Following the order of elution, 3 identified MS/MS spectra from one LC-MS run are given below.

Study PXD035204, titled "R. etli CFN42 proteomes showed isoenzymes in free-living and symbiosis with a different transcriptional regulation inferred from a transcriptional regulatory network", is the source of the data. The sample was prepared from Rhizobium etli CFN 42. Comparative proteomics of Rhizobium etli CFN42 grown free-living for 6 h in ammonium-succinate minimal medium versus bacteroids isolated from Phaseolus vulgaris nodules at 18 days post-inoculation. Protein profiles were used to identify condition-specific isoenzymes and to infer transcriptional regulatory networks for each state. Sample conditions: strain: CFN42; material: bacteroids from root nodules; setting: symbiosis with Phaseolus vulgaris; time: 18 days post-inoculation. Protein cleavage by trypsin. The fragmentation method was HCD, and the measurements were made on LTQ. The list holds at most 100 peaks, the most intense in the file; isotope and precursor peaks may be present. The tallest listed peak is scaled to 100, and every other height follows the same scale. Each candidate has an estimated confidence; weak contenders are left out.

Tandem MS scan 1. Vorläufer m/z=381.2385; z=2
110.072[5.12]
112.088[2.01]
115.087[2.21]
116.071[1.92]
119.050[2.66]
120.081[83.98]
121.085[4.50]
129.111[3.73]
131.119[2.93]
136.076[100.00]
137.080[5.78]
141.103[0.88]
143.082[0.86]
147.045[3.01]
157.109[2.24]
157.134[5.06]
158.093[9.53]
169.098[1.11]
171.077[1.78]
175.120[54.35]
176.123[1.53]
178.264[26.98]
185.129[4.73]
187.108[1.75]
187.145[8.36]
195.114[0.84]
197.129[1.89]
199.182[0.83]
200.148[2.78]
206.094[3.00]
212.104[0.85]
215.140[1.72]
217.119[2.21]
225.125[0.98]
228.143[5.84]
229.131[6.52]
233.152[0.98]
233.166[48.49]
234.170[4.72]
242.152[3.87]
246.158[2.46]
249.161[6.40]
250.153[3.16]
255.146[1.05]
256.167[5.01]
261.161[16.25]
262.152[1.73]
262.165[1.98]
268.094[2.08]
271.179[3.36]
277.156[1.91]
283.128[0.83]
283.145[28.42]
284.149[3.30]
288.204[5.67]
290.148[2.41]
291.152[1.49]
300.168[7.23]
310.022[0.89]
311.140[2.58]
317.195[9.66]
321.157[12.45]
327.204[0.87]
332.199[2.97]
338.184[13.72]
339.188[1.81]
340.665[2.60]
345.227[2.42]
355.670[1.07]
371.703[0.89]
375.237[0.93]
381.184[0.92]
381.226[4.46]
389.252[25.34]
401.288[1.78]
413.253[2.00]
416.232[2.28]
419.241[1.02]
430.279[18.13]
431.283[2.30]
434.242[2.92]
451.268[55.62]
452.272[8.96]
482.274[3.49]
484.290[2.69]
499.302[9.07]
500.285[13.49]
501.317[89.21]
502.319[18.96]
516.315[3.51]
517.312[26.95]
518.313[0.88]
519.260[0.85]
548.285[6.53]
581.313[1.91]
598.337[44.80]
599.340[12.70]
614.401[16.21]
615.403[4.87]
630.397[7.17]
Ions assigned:
  112.088 R-NH3 immonium
  115.087 int. AA-CO
  120.081 F immonium
  121.085 F immonium isotope
  143.082 int. AA
  157.109 y1-H2O+
  157.134 int. LA-CO
  158.093 y1-NH3+
  175.120 y1+
  176.123 y1+ isotope
  185.129 int. LA
  229.131 y2-NH3+
  233.166 a2+
  234.170 a2+ isotope
  246.158 y2+
  256.167 int. ALA
  261.161 b2+
  262.165 b2+ isotope
  300.168 y3-NH3+
  317.195 y3+
  327.204 int. ALAA
  332.199 b3+
  413.253 y4-NH3+
  430.279 y4+
  431.283 y4+ isotope
  484.290 y5-NH3+
  501.317 y5+
  502.319 y5+ isotope
  516.315 b5+
  614.401 y6+
  615.403 y6+ isotope
Putative peptide: FLALAAR - firm
From protein: Heme exporter protein C (ccmC, Q2K393) | Order not fixed by the main ion series: none

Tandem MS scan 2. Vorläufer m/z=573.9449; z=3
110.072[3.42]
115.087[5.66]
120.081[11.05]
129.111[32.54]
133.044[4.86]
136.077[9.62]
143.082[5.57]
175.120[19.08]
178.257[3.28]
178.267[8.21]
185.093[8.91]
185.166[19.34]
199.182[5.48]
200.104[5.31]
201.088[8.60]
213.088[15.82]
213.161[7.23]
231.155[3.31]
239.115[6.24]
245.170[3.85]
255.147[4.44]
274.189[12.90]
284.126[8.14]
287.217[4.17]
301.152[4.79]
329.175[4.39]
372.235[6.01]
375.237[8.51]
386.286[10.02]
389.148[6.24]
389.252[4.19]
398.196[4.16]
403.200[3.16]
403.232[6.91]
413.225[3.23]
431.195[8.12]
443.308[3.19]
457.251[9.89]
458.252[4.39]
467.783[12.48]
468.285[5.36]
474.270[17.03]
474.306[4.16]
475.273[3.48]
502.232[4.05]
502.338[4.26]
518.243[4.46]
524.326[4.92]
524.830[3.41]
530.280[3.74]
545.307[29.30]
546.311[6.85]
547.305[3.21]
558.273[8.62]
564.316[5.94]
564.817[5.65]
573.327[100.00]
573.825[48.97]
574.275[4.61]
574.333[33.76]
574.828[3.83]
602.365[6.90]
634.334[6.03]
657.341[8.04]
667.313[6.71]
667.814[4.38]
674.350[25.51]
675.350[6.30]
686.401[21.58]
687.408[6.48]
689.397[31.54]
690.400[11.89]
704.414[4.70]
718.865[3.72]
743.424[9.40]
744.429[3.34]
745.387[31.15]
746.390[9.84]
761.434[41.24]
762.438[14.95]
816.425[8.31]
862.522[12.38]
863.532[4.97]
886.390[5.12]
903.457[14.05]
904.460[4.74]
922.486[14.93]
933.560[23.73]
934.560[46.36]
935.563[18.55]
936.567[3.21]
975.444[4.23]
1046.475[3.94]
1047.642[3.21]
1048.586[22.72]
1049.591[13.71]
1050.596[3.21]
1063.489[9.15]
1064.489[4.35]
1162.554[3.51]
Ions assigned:
  115.087 a2+
  133.044 C(cam) immonium
  143.082 b2+
  175.120 y1+
  200.104 b3+
  274.189 y2+
  403.232 y3+
  474.270 y4+
  475.273 y4+ isotope
  530.280 a7+
  545.307 y5+
  546.311 y5+ isotope
  558.273 b7+
  657.341 b8+
  674.350 y6+
  675.350 y6+ isotope
  745.387 y7+
  746.390 y7+ isotope
  816.425 y8+
  886.390 b10-H2O+
  903.457 y9+
  904.460 y9+ isotope
  975.444 b11+
  1046.475 b12+
  1063.489 y10+
  1064.489 y10+ isotope
  1162.554 y11+
Putative peptide: AAGMGGIVC[Carbamidomethyl]SAAEAAEVR - firm
From protein: Orotidine 5'-phosphate decarboxylase (pyrF, Q2KDF0) | Order not fixed by the main ion series: M4-I7

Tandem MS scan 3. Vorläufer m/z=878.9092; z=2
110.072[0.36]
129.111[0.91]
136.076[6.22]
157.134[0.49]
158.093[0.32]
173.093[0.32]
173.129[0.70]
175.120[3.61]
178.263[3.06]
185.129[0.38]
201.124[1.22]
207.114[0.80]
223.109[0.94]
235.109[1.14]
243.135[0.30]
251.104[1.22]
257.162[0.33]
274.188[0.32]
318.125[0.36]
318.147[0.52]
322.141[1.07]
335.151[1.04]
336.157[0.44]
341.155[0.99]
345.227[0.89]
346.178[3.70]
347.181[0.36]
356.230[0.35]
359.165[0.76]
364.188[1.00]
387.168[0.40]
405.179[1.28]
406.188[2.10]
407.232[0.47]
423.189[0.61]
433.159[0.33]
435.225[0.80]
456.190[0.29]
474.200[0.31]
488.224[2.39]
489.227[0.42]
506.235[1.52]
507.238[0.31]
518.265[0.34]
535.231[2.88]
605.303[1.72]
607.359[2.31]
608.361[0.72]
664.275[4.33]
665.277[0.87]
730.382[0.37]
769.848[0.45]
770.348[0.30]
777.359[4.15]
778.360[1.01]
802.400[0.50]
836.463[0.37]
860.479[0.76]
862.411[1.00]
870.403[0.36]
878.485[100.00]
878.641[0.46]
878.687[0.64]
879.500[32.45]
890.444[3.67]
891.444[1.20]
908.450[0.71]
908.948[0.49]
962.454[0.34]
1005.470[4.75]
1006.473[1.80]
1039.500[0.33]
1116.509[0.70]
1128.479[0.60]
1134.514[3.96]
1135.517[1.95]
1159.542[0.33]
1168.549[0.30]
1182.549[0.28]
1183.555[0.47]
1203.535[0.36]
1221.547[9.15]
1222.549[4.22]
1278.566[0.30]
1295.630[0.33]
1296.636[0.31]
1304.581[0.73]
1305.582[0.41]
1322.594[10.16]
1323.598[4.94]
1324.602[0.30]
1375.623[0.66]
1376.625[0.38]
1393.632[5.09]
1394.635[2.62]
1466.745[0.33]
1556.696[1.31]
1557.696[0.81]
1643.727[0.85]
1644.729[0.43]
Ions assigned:
  136.076 Y immonium
  158.093 y1-NH3+
  173.093 int. AT
  173.129 a2+
  175.120 y1+
  201.124 b2+
  207.114 int. YA-CO
  223.109 int. SY-CO
  235.109 int. YA
  243.135 int. LE
  251.104 int. SY
  318.125 y2-NH3+
  318.147 int. YAT-H2O
  322.141 int. SYA
  335.151 y2+
  336.157 int. YAT
  346.178 b3-H2O+
  347.181 b3-H2O+ isotope
  364.188 b3+
  406.188 y3+
  407.232 a4+
  423.189 int. SYAT
  433.159 int. TSED
  435.225 b4+
  518.265 b5-H2O+
  535.231 y4+
  664.275 y5+
  665.277 y5+ isotope
  769.848 y13-H2O++
  770.348 y13-H2O++ isotope
  777.359 y6+
  778.360 y6+ isotope
  870.403 precursor-NH3++
  890.444 y7+
  891.444 y7+ isotope
  962.454 b9-H2O+
  1005.470 y8+
  1006.473 y8+ isotope
  1116.509 y9-H2O+
  1134.514 y9+
  1135.517 y9+ isotope
  1203.535 y10-H2O+
  1221.547 y10+
  1222.549 y10+ isotope
  1304.581 y11-H2O+
  1305.582 y11-H2O+ isotope
  1322.594 y11+
  1323.598 y11+ isotope
  1324.602 y11+ 2nd isotope
  1375.623 y12-H2O+
  1376.625 y12-H2O+ isotope
  1393.632 y12+
  1394.635 y12+ isotope
  1556.696 y13+
  1557.696 y13+ isotope
  1643.727 y14+
  1644.729 y14+ isotope
Putative peptide: ISYATSEDLLEEAC[Carbamidomethyl]R - firm
From protein: Aminotransferase (aatAch, Q2K5X1) | Order not fixed by the main ion series: none